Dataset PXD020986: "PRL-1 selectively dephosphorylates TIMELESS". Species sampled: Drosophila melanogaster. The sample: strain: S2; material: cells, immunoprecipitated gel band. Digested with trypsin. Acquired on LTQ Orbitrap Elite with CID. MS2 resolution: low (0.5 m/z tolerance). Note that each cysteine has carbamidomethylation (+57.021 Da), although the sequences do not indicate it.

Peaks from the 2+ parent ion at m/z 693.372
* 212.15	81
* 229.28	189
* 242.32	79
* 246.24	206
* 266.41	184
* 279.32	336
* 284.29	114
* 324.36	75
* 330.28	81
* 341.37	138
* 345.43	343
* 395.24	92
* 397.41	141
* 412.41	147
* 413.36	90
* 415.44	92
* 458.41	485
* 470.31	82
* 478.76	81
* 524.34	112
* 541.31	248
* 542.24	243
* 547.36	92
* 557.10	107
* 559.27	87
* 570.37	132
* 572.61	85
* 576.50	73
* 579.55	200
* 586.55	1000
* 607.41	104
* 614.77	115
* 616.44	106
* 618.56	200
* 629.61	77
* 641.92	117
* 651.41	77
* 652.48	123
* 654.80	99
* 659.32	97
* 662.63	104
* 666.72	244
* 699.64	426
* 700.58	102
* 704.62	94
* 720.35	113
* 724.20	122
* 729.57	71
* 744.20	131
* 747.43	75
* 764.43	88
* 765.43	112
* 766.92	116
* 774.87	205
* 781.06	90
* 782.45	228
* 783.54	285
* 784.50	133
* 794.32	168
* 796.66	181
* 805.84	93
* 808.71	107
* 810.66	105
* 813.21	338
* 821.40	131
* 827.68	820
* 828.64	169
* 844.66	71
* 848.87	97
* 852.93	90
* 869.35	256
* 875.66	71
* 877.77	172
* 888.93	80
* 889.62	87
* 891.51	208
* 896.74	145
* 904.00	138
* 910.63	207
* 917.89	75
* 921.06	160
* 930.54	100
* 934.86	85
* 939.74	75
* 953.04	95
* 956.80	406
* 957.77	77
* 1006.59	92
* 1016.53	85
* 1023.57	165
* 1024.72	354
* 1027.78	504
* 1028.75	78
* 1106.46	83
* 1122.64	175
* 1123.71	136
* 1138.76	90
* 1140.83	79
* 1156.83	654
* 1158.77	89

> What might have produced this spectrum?
QTEAEQLQLVAR
Certainty: almost certain, 99%

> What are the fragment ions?
y5 586.55, y7 827.68, y10 1156.83, y9 1027.78, y4 458.41, y6 699.64, y8 956.80, b9-NH3 1024.72, y3 345.43, b7-NH3 783.54, b5-H2O 541.31, b8-H2O 910.63, y2 246.24, y2-NH3 229.28, y7 isotope 828.64, b4-H2O 412.41, b3-H2O 341.37, b7-NH3 isotope 784.50, y7-NH3 810.66, y6 isotope 700.58, y10-H2O 1138.76, b5 559.27, b10 1140.83, y9 isotope 1028.75, y11++ 629.61, y8 isotope 957.77, y8-NH3 939.74